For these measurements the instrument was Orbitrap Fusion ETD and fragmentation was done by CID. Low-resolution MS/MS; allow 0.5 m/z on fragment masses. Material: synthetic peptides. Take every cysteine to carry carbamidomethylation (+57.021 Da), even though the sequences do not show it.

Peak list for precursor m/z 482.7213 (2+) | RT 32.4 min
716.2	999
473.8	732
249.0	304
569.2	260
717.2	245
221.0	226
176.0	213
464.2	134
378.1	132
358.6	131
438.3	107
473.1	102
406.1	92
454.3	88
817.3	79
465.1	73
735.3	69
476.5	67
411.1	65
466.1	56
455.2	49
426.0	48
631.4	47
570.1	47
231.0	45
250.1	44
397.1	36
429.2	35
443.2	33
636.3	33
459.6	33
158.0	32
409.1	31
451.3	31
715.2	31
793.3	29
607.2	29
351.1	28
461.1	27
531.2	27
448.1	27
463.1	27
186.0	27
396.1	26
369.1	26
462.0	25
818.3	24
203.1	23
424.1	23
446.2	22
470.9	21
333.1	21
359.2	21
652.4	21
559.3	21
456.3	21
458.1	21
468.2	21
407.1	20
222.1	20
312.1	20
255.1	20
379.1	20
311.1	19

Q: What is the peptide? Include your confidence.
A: FTFYRCA
Posterior probability: 99%

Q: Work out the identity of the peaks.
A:
716.2	y_5
473.8	precursor-18^2+
249.0	b_2
569.2	y_4
717.2	y_5 isotope
221.0	a_2
378.1	b_3-18
358.6	y_5^2+
438.3	b_6^2+
406.1	y_3
817.3	y_6
570.1	y_4 isotope
231.0	b_2-18
715.2	b_5
531.2	a_4
396.1	b_3
818.3	y_6 isotope
559.3	b_4
407.1	y_3 isotope